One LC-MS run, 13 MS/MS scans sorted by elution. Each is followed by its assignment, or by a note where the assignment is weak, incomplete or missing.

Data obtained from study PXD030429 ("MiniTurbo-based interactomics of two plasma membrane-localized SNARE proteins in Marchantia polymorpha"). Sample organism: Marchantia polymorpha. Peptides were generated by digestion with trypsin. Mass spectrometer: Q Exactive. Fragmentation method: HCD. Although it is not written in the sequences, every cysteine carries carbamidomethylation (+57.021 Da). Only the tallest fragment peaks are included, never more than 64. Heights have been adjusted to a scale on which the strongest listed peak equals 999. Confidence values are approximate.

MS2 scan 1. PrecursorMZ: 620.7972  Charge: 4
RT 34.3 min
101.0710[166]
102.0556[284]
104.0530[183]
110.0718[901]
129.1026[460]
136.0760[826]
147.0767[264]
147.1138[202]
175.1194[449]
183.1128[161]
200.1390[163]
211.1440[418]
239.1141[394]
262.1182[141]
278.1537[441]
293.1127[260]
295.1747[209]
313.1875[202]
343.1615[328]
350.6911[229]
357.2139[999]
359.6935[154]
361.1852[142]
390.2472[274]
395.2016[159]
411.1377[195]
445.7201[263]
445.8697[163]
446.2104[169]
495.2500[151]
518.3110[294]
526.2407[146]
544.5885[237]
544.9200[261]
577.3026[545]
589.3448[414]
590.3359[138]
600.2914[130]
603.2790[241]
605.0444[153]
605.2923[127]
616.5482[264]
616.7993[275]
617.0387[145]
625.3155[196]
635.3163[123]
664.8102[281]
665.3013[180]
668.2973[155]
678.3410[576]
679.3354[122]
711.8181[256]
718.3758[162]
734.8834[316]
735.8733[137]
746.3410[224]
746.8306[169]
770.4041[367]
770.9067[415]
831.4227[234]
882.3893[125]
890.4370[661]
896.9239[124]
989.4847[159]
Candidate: HTGVMVGM[+15.9949]GQKDAYVGDEAQSKR
How sure: very strong, 98%
Competing matches: -
PTMs: oxidation on M8
Elemental formula: C102H166N32O36S2
Calculated mass: 2479.1584 Da
Fragment ions: 110.07 Imm-H | 136.08 Imm-Y | 890.44 y8 | 175.12 y1 | 589.34 y5 | 239.11 b2 | 518.31 y4 | 102.06 Imm-E | 664.81 b13^2 | 616.80 p-17^4+i | 390.25 y3 | 616.55 p-17^4 | 445.72 y8^2 | 350.69 y6-18^2 | 746.34 b14^2 | 295.17 y5^2 | 625.32 b6 | 104.05 Imm-M | 101.07 Imm-Q | 718.38 y6 | 395.20 b4 | 989.48 y9 | 359.69 y6^2 | 495.25 y9^2 | 526.24 b5 | 600.29 y16^3

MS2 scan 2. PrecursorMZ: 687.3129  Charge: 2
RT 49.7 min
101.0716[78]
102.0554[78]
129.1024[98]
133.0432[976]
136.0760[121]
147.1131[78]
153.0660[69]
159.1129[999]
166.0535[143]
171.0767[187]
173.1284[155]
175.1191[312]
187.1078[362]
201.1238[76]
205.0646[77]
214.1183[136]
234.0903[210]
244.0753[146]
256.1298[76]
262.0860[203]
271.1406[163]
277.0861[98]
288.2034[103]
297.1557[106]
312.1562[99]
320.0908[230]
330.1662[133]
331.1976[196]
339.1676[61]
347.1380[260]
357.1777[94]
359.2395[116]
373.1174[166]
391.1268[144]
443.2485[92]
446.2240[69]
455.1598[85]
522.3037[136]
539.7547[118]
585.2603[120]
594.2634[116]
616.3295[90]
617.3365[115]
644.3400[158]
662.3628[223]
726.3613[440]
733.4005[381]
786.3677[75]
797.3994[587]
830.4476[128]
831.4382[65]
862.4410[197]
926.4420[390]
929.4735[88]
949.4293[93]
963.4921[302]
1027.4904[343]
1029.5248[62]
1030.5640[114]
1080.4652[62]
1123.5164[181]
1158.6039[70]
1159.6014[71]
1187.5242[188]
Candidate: SVCTEAGM[+15.9949]YAIR
How sure: very strong, 99%
Competing matches: -
PTMs: oxidation on M8
Elemental formula: C56H92N16O20S2
Calculated mass: 1372.6115 Da
Species: Marchantia polymorpha
Fragment ions: 159.11 a2 | 133.04 Imm-C(cam) | 797.40 y7 | 726.36 y6 | 926.44 y8 | 733.40 y7-64 | 187.11 b2 | 1027.49 y9 | 175.12 y1 | 963.49 y9-64 | 347.14 b3 | 662.36 y6-64 | 862.44 y8-64 | 1187.52 y10 | 1123.52 y10-64 | 373.12 int. CTE-18 | 391.13 int. CTE | 522.30 y4 | 136.08 Imm-Y | 585.26 y10-18^2 | 359.24 y3 | 594.26 y10^2 | 288.20 y2 | 102.06 Imm-E
Likely co-fragmented peptide: VNGATVNVGIDPSK [z=2] - 147.11 y1 | 214.12 b2 | 271.14 b3 | 331.20 y3 | 446.22 y4 | 616.33 y6

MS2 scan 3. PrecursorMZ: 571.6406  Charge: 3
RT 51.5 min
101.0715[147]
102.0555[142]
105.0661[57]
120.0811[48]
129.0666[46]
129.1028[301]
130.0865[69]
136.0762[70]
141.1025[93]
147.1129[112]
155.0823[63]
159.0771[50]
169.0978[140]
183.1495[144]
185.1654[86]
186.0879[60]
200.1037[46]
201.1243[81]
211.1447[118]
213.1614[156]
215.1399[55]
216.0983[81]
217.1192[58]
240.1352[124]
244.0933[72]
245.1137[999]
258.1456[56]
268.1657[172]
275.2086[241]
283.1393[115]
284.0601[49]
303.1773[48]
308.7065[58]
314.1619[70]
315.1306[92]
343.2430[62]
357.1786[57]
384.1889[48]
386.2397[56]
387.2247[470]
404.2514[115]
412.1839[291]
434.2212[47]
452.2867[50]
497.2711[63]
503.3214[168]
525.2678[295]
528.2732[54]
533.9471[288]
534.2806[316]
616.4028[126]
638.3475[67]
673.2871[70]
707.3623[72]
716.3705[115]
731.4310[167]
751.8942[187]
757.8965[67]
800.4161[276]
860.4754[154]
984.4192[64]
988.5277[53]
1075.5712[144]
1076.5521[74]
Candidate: IPANEISQEDLVEKK
How sure: very strong, 99%
Competing matches: -
PTMs: none
Elemental formula: C74H125N19O27
Calculated mass: 1711.8992 Da
Species: Marchantia polymorpha
Fragment ions: 387.22 y3-17 | 534.28 y14^3+i | 129.10 y1-18 | 525.27 b5 | 412.18 int. PANE | 533.95 y14^3 | 800.42 y14^2 | 275.21 y2 | 751.89 y13^2 | 503.32 y4 | 731.43 y6 | 860.48 y7 | 101.07 Imm-Q | 183.15 a2 | 1075.57 y9 | 102.06 Imm-E | 616.40 y5 | 211.14 b2 | 283.14 int. PAN | 404.25 y3 | 716.37 y12^2 | 147.11 y1 | 315.13 int. ANE | 130.09 y1-17 | 638.35 b6 | 497.27 a5 | 308.71 y5^2 | 357.18 int. NEI | 386.24 y3-18 | 988.53 y8

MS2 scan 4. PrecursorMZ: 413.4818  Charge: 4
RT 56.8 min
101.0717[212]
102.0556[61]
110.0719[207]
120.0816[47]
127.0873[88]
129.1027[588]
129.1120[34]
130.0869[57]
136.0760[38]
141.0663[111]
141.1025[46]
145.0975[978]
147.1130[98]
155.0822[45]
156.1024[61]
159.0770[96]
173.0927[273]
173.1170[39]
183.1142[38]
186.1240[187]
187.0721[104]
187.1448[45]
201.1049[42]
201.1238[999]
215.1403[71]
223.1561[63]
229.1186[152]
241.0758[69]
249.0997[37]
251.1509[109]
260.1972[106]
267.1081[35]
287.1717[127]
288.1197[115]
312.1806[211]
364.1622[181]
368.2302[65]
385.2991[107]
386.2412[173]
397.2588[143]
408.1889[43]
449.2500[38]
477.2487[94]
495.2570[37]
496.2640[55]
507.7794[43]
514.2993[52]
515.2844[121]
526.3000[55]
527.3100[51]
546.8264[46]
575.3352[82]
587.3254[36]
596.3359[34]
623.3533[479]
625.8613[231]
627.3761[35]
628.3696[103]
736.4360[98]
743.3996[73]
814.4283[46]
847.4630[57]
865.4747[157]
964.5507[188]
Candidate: TADITGKVELPEHIK
How sure: very strong, 99%
Competing matches: -
PTMs: none
Elemental formula: C73H123N19O24
Calculated mass: 1649.8988 Da
Fragment ions: 201.12 int. DI-28 | 145.10 a2 | 129.10 y1-18 | 623.35 y5 | 173.09 b2 | 625.86 y11^2 | 312.18 y5^2 | 110.07 Imm-H | 964.55 y8 | 186.12 int. GK | 364.16 int. PEH | 386.24 int. TGKV | 865.47 y7 | 229.12 int. DI | 397.26 y3 | 287.17 int. TGK | 288.12 b3 | 141.07 int. TG-18 | 251.15 int. HI | 260.20 y2 | 187.07 int. AD | 147.11 y1 | 736.44 y6 | 159.08 int. TG | 477.25 int. LPEH | 575.34 y10^2 | 215.14 int. IT | 223.16 int. HI-28 | 102.06 Imm-E | 847.46 y7-18 | 130.09 y1-17 | 526.30 y4 | 546.83 y9^2 | 187.14 int. IT-28 | 155.08 b2-18 | 249.10 int. EH-18 | 267.11 int. EH

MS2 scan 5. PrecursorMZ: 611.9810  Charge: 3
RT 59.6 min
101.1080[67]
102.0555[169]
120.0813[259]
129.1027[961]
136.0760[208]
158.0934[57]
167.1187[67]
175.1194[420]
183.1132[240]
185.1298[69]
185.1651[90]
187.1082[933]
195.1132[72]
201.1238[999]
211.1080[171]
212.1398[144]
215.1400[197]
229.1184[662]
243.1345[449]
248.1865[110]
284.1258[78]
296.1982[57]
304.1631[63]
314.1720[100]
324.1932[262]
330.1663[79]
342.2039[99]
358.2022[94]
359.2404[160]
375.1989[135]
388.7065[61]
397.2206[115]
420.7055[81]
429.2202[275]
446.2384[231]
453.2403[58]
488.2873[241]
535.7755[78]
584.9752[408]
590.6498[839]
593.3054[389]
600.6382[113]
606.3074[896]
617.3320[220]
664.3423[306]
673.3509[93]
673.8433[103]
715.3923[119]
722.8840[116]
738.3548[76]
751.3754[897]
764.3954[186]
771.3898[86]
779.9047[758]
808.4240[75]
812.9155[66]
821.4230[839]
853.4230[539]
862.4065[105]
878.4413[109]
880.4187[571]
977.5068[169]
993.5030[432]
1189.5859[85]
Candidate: KM[+15.9949]NVRPDVNFEELAR
How sure: very strong, 99%
Competing matches: -
PTMs: oxidation on M2
Elemental formula: C78H128N24O25S
Calculated mass: 1832.9203 Da
Species: Marchantia polymorpha
Fragment ions: 606.31 p-17^3 | 590.65 p-64^3 | 821.42 y14-64^2 | 779.90 y13^2 | 853.42 y14^2 | 175.12 y1 | 664.34 y11-18^2 | 429.22 b7^2 | 120.08 Imm-F | 488.29 y4 | 617.33 y5 | 764.40 y6 | 977.51 y8 | 102.06 Imm-E | 359.24 y3 | 212.14 b2-64 | 722.88 y12^2 | 878.44 y7 | 314.17 b5-18^2 | 673.35 y11^2 | 771.39 y13-17^2 | 1189.59 y10 | 420.71 b7-17^2 | 535.78 b9^2 | 738.35 b12^2 | 101.11 a1 | 158.09 y1-17

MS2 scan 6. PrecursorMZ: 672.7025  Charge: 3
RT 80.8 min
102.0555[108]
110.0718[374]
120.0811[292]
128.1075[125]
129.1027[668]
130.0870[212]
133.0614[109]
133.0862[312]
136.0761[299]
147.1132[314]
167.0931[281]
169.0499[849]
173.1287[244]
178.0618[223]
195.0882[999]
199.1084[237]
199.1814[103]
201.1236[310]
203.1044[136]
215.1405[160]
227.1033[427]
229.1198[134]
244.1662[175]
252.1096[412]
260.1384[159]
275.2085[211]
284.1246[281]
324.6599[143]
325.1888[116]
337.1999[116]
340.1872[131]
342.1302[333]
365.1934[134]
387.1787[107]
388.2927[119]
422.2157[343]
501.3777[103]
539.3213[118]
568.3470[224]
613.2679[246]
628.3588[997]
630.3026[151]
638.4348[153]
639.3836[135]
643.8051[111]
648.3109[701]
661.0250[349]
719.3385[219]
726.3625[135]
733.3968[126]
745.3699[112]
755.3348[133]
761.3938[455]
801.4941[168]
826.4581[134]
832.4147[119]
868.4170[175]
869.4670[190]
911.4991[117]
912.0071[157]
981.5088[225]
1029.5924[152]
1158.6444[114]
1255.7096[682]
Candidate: GHGLGPEIPEDLYHLIKK
How sure: very strong, 99%
Competing matches: -
PTMs: none
Elemental formula: C93H146N24O26
Calculated mass: 2015.0840 Da
Fragment ions: 195.09 b2 | 628.36 y10^2 | 648.31 b7 | 1255.71 y10 | 129.10 y1-18 | 761.39 b8 | 227.10 int. PE | 252.11 b3 | 110.07 Imm-H | 422.22 b5 | 342.13 int. PED | 147.11 y1 | 201.12 int. DL-28 | 136.08 Imm-Y | 167.09 a2 | 284.12 int. GPE | 199.11 int. PE-28 | 130.09 y1-17 | 275.21 y2 | 801.49 y6 | 260.14 b6^2 | 638.43 y5 | 630.30 b7-18 | 324.66 b7^2 | 229.12 int. DL | 365.19 b4 | 826.46 y14^2 | 755.33 int. PEDLYH | 340.19 int. PEI | 733.40 a8 | 388.29 y3 | 337.20 a4 | 325.19 int. GLGP | 1158.64 y9 | 102.06 Imm-E | 501.38 y4

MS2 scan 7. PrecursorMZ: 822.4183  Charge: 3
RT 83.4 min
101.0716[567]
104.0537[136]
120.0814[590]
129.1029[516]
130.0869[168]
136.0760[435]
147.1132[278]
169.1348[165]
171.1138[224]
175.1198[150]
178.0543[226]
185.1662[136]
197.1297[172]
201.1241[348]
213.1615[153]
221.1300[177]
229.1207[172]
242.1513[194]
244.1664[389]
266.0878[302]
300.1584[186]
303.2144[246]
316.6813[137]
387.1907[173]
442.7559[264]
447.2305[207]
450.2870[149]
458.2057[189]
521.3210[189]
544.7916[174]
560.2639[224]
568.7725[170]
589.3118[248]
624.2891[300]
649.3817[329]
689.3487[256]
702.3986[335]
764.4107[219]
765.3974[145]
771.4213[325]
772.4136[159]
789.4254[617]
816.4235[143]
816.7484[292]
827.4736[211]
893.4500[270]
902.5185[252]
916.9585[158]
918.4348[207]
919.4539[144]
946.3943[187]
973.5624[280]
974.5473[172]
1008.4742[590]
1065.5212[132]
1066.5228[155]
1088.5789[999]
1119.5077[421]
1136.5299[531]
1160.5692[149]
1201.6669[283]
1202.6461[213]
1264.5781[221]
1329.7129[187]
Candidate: GRVFEISLADLQQDEDQAFRK
How sure: very strong, 99%
Competing matches: -
PTMs: none
Elemental formula: C107H169N31O36
Calculated mass: 2464.2347 Da
Fragment ions: 1088.58 b10 | 789.43 b7 | 120.08 Imm-F | 1008.47 y8 | 101.07 Imm-Q | 1136.53 y9 | 129.10 y1-18 | 1119.51 y9-17 | 201.12 int. IS | 702.40 b6 | 649.38 y5 | 771.42 b7-18 | 624.29 y10-17^2 | 816.75 p-17^3 | 1201.67 b11 | 973.56 b9 | 147.11 y1 | 893.45 y7 | 442.76 b8-18^2 | 689.35 y11^2 | 902.52 b8 | 589.31 b5 | 303.21 y2 | 560.26 y9-17^2 | 1264.58 y10 | 764.41 y6 | 447.23 y7^2 | 242.15 int. LQ | 521.32 y4 | 1329.71 b12 | 300.16 int. LAD | 544.79 b10^2 | 387.19 int. SLAD | 229.12 int. DL | 568.77 y9^2 | 130.09 y1-17 | 772.41 b7-17 | 450.29 y3 | 816.42 p-18^3 | 316.68 y5-17^2

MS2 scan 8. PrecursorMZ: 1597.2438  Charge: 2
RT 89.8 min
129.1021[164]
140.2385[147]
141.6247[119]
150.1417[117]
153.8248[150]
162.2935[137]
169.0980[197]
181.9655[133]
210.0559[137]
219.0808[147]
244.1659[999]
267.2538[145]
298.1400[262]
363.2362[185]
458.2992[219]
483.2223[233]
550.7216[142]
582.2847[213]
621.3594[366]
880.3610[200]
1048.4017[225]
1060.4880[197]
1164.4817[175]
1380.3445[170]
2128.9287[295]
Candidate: SMSYNPAENAVLICSDVDGGSYELYTIPK
How sure: weak, 60%
Competing matches: -
Fragment ions: 244.17 y2 | 621.36 y5 | 298.14 int. PAE | 483.22 int. PAENA | 1048.40 b10-17 | 458.30 y4 | 880.36 b8 | 169.10 int. PA | 1164.48 b11 | 129.10 y1-18 | 219.08 b2

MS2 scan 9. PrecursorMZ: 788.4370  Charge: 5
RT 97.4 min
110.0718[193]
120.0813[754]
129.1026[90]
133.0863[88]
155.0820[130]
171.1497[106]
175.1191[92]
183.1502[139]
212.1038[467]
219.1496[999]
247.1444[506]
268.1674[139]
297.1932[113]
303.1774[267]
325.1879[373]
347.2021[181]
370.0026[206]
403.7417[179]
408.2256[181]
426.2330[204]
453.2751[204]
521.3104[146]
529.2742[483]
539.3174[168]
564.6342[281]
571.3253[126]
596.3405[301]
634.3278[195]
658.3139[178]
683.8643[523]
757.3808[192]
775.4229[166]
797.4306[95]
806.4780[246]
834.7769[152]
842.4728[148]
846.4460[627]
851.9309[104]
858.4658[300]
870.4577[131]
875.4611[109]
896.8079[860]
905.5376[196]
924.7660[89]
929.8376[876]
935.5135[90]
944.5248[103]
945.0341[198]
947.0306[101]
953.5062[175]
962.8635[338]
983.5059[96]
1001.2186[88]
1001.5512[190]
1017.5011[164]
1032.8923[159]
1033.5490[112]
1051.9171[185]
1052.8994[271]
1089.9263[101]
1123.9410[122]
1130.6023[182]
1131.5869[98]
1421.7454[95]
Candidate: FVPNITIGPLVVDAIRPTTELPLDVHLM[+15.9949]IVEPEQR
How sure: very strong, 99%
Competing matches: -
PTMs: oxidation on M28
Elemental formula: C179H293N45O52S
Calculated mass: 3937.1387 Da
Fragment ions: 219.15 a2 | 929.84 y24^3 | 896.81 y23^3 | 120.08 Imm-F | 846.45 y14^2 | 683.86 y11^2 | 247.14 b2 | 529.27 y4 | 212.10 int. PN | 325.19 int. PNI | 962.86 y25^3 | 596.34 int. PNITIG | 858.47 y22^3 | 564.63 y14^3 | 303.18 y2 | 453.28 int. ELPL | 426.23 int. PNIT | 634.33 y10^2 | 110.07 Imm-H | 757.38 y6 | 1051.92 y28^3 | 1130.60 y9 | 658.31 y5 | 953.51 y8-64 | 539.32 int. PNITI | 1017.50 y8 | 1032.89 y27^3 | 834.78 y21^3 | 842.47 b8 | 268.17 int. IGP | 870.46 y7 | 155.08 int. GP | 571.33 b5 | 175.12 y1

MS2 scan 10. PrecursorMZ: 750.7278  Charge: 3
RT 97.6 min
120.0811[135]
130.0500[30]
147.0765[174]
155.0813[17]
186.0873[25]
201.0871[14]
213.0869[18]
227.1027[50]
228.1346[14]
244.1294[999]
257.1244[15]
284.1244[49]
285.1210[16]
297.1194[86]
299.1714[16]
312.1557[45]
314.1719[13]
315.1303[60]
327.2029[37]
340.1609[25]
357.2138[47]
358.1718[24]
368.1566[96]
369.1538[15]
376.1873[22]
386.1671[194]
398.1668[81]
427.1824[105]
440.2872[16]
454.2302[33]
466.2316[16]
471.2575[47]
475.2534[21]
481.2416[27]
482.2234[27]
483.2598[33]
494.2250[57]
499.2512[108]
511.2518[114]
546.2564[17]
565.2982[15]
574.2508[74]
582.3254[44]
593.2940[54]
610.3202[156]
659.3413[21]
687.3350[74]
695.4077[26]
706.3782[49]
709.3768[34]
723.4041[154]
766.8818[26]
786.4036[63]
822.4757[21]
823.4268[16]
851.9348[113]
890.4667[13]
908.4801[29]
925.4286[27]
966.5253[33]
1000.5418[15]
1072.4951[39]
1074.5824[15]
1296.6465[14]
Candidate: EANAIPDVDFIVPGENLVIPQ
How sure: very strong, 99%
Competing matches: -
PTMs: none
Elemental formula: C102H160N24O33
Calculated mass: 2249.1580 Da
Species: Marchantia polymorpha
Fragment ions: 244.13 y2 | 386.17 b4 | 147.08 y1 | 610.32 int. PGENLV | 120.08 Imm-F | 511.25 int. PGENL | 499.25 b5 | 427.18 int. PDVD | 368.16 b4-18 | 297.12 b3-18 | 398.17 int. PGEN | 574.25 int. PDVDF | 687.34 int. PDVDFI | 315.13 b3 | 227.10 y2-17 | 284.12 int. PGE | 471.26 a5 | 357.21 y3 | 312.16 int. PDV | 1072.50 b10 | 327.20 int. NLV | 966.53 y9 | 130.05 y1-17 | 481.24 b5-18 | 482.22 b5-17 | 925.43 b9 | 186.09 int. AN | 358.17 a4 | 376.19 int. DFI | 475.25 int. VDFI | 213.09 int. PD | 155.08 int. PG | 440.29 int. NLVI | 299.17 int. NAI | 257.12 int. ANA | 201.09 b2 | 228.13 int. NL

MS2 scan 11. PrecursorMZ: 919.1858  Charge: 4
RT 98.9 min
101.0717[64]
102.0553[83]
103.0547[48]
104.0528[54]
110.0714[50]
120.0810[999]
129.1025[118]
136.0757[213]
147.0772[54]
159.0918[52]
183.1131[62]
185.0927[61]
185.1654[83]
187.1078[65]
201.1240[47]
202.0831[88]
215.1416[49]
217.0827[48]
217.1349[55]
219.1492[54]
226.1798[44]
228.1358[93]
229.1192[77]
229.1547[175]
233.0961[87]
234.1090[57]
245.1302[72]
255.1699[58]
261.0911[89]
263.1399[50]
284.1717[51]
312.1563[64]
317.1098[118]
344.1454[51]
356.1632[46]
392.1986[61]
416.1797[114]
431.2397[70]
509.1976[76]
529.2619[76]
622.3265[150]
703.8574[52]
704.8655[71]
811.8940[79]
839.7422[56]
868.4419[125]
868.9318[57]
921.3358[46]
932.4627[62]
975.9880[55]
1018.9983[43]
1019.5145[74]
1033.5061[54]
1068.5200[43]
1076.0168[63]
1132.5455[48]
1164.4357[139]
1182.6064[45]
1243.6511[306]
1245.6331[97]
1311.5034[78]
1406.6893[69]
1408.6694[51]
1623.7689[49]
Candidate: EMLDDGSGDPFFVLNSDVISEYPLTQMIEFHK
How sure: strong, 90%
Competing matches: -
PTMs: none
Elemental formula: C165H245N37O54S2
Calculated mass: 3672.7004 Da
Species: Marchantia polymorpha
Fragment ions: 120.08 Imm-F | 1243.65 y10 | 136.08 Imm-Y | 622.33 y10^2 | 1164.44 b11 | 868.44 y14^2 | 129.10 y1-18 | 317.11 int. NSD | 261.09 b2 | 202.08 int. NS | 233.10 a2 | 102.06 a1 | 811.89 y13^2 | 1311.50 b12 | 229.12 int. LD | 245.13 int. ML | 431.24 y3 | 1406.69 y11 | 101.07 Imm-Q | 1076.02 y18^2 | 183.11 int. IS-18 | 932.46 y7 | 217.13 int. ML-28 | 1033.51 y8 | 104.05 Imm-M | 703.86 y11^2 | 344.15 int. LDD | 284.17 y2 | 110.07 Imm-H | 1132.55 y19^2 | 217.08 int. SE | 201.12 int. IS | 356.16 b3-18 | 1019.00 y17^2

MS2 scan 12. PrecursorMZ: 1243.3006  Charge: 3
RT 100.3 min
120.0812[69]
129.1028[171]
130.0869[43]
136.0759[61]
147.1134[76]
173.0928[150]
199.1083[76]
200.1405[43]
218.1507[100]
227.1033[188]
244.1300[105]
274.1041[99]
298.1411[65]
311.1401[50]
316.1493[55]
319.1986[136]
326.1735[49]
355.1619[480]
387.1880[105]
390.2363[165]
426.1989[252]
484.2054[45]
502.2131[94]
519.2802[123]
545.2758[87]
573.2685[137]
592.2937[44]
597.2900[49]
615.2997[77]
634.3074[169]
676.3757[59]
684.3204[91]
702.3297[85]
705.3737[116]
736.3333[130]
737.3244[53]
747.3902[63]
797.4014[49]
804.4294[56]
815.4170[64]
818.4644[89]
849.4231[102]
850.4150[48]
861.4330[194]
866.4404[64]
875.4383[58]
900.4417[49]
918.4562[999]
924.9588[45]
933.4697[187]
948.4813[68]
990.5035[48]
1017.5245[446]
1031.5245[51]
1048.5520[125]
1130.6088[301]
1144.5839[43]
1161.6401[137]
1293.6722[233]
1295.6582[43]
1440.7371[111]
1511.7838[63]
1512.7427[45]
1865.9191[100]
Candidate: ETIKGFQMILSGELDSLPEQAFYLVGNIDEATAK
How sure: very strong, 99%
Competing matches: -
PTMs: none
Elemental formula: C167H263N39O55S
Calculated mass: 3726.8702 Da
Species: Marchantia polymorpha
Fragment ions: 918.46 y9 | 355.16 int. PEQ | 1017.52 y10 | 1130.61 y11 | 426.20 int. PEQA | 1293.67 y12 | 861.43 y8 | 227.10 int. PE | 933.47 y17^2 | 129.10 y1-18 | 634.31 y6 | 390.24 y4 | 173.09 int. AT | 1161.64 b10 | 573.27 int. PEQAF | 319.20 y3 | 736.33 int. PEQAFY | 1048.55 b9 | 519.28 y5 | 1440.74 y13 | 387.19 int. LSGE | 244.13 int. ATA | 1865.92 y17 | 218.15 y2 | 274.10 int. SGE | 147.11 y1 | 199.11 int. PE-28 | 120.08 Imm-F | 298.14 int. LDS-18 | 866.44 b16-18^2 | 1511.78 y14 | 747.39 y7 | 136.08 Imm-Y | 875.44 b16^2 | 804.43 b7 | 316.15 int. LDS | 1031.52 b9-17 | 311.14 int. FY | 326.17 b3-18 | 900.44 y9-18 | 924.96 y17-17^2 | 200.14 y2-18 | 130.09 y1-17 | 1144.58 b21^2

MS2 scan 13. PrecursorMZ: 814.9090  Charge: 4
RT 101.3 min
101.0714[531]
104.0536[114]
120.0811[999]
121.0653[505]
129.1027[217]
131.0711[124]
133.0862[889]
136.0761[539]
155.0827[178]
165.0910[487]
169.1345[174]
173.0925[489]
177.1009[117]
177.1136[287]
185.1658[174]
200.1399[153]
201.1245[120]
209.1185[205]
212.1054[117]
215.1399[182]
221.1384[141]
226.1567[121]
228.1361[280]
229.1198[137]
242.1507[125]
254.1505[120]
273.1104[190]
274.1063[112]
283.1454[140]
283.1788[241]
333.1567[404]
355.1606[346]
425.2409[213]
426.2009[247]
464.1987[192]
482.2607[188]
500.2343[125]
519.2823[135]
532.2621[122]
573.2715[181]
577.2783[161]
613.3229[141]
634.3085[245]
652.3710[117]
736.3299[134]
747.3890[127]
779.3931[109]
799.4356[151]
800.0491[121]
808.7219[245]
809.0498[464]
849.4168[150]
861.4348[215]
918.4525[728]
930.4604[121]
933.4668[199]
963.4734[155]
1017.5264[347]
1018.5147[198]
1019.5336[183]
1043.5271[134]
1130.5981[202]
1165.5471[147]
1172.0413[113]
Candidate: GFQMILSGELDSLPEQAFYLVGNIDEATAK
How sure: strong, 90%
Competing matches: -
PTMs: none
Elemental formula: C146H226N34O48S
Calculated mass: 3255.6009 Da
Species: Marchantia polymorpha
Fragment ions: 120.08 Imm-F | 918.45 y9 | 136.08 Imm-Y | 101.07 Imm-Q | 333.16 b3 | 1017.53 y10 | 355.16 int. PEQ | 426.20 int. PEQA | 634.31 y6 | 129.10 y1-18 | 861.43 y8 | 1130.60 y11 | 933.47 y17^2 | 464.20 b4 | 573.27 int. PEQAF | 577.28 b5 | 963.47 b9 | 200.14 y2-18 | 519.28 y5 | 736.33 int. PEQAFY | 747.39 y7 | 201.12 y2-17 | 177.10 a2 | 104.05 Imm-M | 274.11 int. SGE